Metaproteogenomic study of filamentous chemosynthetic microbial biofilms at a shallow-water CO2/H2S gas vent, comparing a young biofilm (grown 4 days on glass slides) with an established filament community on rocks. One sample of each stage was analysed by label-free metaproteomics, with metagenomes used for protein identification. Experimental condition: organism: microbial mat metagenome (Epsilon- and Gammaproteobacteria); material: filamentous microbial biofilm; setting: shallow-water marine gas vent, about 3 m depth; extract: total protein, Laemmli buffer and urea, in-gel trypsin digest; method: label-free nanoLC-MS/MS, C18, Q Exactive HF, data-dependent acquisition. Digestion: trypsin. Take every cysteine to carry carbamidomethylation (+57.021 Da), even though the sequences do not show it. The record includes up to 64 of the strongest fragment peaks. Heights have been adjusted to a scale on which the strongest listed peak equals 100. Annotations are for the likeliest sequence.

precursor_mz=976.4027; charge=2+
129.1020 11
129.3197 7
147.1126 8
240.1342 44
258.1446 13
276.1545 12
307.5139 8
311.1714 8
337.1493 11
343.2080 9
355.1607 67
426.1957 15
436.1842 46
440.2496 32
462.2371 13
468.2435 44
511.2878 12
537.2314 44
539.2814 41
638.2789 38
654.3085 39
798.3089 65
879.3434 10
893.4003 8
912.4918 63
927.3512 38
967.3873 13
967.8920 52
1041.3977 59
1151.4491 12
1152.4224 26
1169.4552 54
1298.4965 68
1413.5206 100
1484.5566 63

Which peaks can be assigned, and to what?
147.1126 y1; 276.1545 y2; 436.1842 y3; 537.2314 y4; 638.2789 y5; 798.3089 y6; 927.3512 y7; 1041.3977 y8; 1413.5206 y11; 1484.5566 y12; 240.1342 b2; 355.1607 b3; 468.2435 b4; 539.2814 b5; 129.1020 y1-H2O; 258.1446 y2-H2O; 337.1493 b3-H2O; 893.4003 b8-H2O; 440.2496 a4; 511.2878 a5; 967.3873 precursor-H2O++; 967.8920 precursor-NH3++

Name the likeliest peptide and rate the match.
1. [Gln->pyro-Glu]-QKDLAEENNECTTCEK (0.99)

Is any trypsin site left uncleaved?
Yes; the enzyme missed 1, after K2.

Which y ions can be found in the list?
y1, y2, y3, y4, y5, y6, y7, y8, y11 and y12.

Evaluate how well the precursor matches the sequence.
The m/z calculates to 976.4040, so the error is -1.4 ppm.